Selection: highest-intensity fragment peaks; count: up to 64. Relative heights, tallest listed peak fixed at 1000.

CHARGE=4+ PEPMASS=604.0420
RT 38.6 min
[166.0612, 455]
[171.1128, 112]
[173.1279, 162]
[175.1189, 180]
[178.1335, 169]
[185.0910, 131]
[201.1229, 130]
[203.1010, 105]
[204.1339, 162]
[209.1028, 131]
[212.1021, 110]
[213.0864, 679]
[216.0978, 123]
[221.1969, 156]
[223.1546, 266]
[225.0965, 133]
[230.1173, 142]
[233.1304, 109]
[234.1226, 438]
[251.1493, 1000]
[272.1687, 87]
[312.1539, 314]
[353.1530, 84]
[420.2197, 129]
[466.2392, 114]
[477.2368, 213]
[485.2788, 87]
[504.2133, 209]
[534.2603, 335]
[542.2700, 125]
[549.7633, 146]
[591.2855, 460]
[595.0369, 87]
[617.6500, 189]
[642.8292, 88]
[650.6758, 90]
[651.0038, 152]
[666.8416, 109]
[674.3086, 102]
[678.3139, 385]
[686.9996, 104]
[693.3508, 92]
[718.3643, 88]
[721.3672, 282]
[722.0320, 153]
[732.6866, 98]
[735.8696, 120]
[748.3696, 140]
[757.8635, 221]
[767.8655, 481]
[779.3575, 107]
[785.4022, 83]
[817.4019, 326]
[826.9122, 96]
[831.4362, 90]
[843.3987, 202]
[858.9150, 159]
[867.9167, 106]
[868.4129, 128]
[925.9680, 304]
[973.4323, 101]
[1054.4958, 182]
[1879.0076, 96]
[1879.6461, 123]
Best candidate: M(+15.99)IRAESGPDLRYEVTSGGGGTSR with an M+1 precursor (0.40); else something else (0.60)
Precursor neutral mass: 2412.139 Da (M+1 peak)
Peak assignments:
m/z 175.1189: y1
m/z 420.2197: y4
m/z 477.2368: y5
m/z 534.2603: y6
m/z 591.2855: y7
m/z 678.3139: y8
m/z 779.3575: y9
m/z 973.4323: b9
m/z 767.8655: b13 2+
m/z 817.4019: b14 2+
m/z 867.9167: b15 2+
m/z 230.1173: y5-H2O 2+
m/z 858.9150: b15-H2O 2+
m/z 233.1304: a2
m/z 216.0978: int. GGT
m/z 868.4129: b15 2+ isotope

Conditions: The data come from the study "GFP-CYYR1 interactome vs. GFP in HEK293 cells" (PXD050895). Material from Homo sapiens was analysed. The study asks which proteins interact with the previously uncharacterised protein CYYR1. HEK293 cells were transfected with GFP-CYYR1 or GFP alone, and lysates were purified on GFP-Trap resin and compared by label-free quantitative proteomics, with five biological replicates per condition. Sample details: strain: HEK293; material: cell lysate; extract: GFP-Trap affinity pull-down. Proteolysis was carried out with trypsin. Recorded with HCD fragmentation (instrument: Q Exactive HF-X).